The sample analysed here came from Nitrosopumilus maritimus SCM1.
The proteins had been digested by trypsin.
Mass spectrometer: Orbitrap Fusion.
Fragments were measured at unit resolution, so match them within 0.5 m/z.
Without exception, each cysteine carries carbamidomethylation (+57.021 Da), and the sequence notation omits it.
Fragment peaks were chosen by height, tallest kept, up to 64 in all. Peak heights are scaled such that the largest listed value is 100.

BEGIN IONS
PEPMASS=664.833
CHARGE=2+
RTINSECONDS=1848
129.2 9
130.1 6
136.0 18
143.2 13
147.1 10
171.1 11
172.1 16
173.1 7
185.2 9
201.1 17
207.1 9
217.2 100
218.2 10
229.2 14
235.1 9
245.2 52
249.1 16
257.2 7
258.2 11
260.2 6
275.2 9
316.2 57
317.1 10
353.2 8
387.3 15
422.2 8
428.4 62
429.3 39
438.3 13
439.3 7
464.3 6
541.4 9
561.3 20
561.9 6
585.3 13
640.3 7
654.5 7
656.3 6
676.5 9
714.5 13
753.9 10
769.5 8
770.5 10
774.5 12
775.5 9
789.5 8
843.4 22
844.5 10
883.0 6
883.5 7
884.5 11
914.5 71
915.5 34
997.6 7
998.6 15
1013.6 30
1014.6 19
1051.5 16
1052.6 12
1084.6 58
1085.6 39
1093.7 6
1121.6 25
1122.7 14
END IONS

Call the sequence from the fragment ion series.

Precursor: m/z 664.833; charge: 2+; neutral mass: 1327.651 Da.

y series read C-terminus first; origin at water plus a proton (19.018):
y1 147.1: +128.1 = K/Q
y2 275.2: +128.1 = K/Q
y3 438.3: +163.1 = Y
y4 585.3: +147.0 = F
y5 714.5: +129.2 = E
y6 843.4: +128.9 = E
y7 914.5: +71.1 = A
y8 1013.6: +99.1 = V
y9 1084.6: +71.0 = A
Step from the final y ion to the whole peptide (MH+): 244.1 = a mass that would fit D + E, or F + P, or L/I + M, or M(+15.99) + P

From the N-terminus, the b series, with one proton (1.007) as its origin:
b2 245.2: +244.2 = a mass that would fit D + E, or F + P, or L/I + M, or M(+15.99) + P
b3 316.2: +71.0 = A

What the steps support is [gap 244.2]AVAEEFY(K/Q)(K/Q); they leave the rest open.

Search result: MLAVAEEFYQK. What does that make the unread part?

244.2 = ML (calculated 244.125)
The peptide's calculated mass is 1327.648 Da.

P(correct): 99%
Interpreted peaks: 129.2 [y1-H2O] | 136.0 [imm(Y)] | 147.1 [y1] | 217.2 [a2] | 245.2 [b2] | 257.2 [y2-H2O] | 258.2 [y2-NH3] | 275.2 [y2] | 316.2 [b3] | 387.3 [a4] | 422.2 [y6^2] | 438.3 [y3] | 585.3 [y4] | 714.5 [y5] | 843.4 [y6] | 844.5 [y6 M+1] | 914.5 [y7] | 915.5 [y7 M+1] | 1013.6 [y8] | 1014.6 [y8 M+1] | 1084.6 [y9] | 1085.6 [y9 M+1]